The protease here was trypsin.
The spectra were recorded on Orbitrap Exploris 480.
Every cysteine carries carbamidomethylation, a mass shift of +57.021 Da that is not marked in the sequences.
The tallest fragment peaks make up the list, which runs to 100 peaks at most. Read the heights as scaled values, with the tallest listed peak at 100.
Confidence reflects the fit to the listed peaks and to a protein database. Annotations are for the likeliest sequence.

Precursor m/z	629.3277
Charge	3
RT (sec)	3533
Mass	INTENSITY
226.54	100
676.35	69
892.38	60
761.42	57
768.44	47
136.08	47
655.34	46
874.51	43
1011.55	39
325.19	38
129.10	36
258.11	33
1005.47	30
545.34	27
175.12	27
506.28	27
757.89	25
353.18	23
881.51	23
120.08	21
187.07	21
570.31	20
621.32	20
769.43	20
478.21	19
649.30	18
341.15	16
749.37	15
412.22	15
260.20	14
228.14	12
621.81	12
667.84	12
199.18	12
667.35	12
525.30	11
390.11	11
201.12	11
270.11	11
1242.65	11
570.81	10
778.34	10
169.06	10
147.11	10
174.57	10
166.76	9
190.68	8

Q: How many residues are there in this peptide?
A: Number of residues: 16.

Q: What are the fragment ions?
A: 147.11 [y1], 260.20 [y2], 649.30 [y5], 778.34 [y6], 892.38 [y7], 1005.47 [y8], 655.34 [b6], 768.44 [b7], 881.51 [b8], 676.35 [b12^2], 129.10 [y1-H2O], 667.35 [b12-H2O^2], 667.84 [b12-NH3^2], 201.12 [a2], 390.11 [internal NCD], 412.22 [internal PSNI], 525.30 [internal PSNIL]

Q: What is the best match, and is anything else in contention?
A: DLKPSNILINENCDLK [99%]

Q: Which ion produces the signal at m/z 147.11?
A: The peak at m/z 147.11 is y1: the last residue (K), charge 1+.

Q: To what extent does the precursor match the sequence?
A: The deviation from the calculated m/z of 629.3278 is -0.1 ppm.

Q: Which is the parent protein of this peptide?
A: Mitogen-activated protein kinase (DAEQUDRAFT_741794, A0A165KVA4, Daedalea quercina), residues 140 to 155 (shared; other genes: 1).

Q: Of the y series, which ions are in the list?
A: y1, y2, y5, y6, y7 and y8.